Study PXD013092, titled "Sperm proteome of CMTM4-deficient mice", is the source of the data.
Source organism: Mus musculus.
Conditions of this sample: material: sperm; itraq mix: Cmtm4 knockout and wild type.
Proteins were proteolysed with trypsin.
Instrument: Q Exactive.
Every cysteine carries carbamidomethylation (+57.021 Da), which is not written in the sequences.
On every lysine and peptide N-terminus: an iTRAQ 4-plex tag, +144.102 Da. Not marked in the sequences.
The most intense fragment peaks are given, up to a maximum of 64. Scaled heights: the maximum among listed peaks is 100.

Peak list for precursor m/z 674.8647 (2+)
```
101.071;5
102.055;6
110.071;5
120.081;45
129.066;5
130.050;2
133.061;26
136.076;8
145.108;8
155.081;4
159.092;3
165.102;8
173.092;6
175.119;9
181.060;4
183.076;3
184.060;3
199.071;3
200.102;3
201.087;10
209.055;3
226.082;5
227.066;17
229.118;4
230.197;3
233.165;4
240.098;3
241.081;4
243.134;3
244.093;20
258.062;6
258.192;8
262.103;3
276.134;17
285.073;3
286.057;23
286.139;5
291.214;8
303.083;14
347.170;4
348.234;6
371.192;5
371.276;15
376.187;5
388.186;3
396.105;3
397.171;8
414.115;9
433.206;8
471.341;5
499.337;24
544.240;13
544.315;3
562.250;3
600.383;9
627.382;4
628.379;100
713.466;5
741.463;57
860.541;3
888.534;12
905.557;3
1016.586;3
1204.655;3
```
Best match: ILQEIFQAEN [99%]
PTMs: only the fixed ones
Mass error: -0.6 ppm
Matched intensity: 65%
Protein: Tektin-5 (Tekt5, G5E8A8)
Location: 364-373
Measured neutral mass: 1347.715 Da
Stretches of unproven order: none
Peak annotations:
```
101.071;5 "immonium Q"
102.055;6 "immonium E"
110.071;5 "unknown"
120.081;45 "immonium F"
129.066;5 "unknown"
130.050;2 "unknown"
133.061;26 "y1"
136.076;8 "unknown"
145.108;8 "cleaved tag"
155.081;4 "unknown"
159.092;3 "unknown"
165.102;8 "unknown"
173.092;6 "internal AE-CO"
175.119;9 "unknown"
181.060;4 "unknown"
183.076;3 "internal AE-H2O"
184.060;3 "unknown"
199.071;3 "unknown"
200.102;3 "internal QA"
201.087;10 "internal AE"
209.055;3 "unknown"
226.082;5 "unknown"
227.066;17 "unknown"
229.118;4 "unknown"
230.197;3 "a1"
233.165;4 "unknown"
240.098;3 "unknown"
241.081;4 "unknown"
243.134;3 "internal EI"
244.093;20 "y2-H2O"
258.062;6 "unknown"
258.192;8 "b1"
262.103;3 "y2"
276.134;17 "internal FQ"
285.073;3 "unknown"
286.057;23 "unknown"
286.139;5 "unknown"
291.214;8 "unknown"
303.083;14 "unknown"
347.170;4 "internal FQA"
348.234;6 "unknown"
371.192;5 "internal LQE"
371.276;15 "b2"
376.187;5 "unknown"
388.186;3 "unknown"
396.105;3 "unknown"
397.171;8 "unknown"
414.115;9 "unknown"
433.206;8 "unknown"
471.341;5 "a3"
499.337;24 "b3"
544.240;13 "unknown"
544.315;3 "unknown"
562.250;3 "unknown"
600.383;9 "a4"
627.382;4 "unknown"
628.379;100 "b4"
713.466;5 "a5"
741.463;57 "b5"
860.541;3 "a6"
888.534;12 "b6"
905.557;3 "unknown"
1016.586;3 "b7"
1204.655;3 "unknown"
```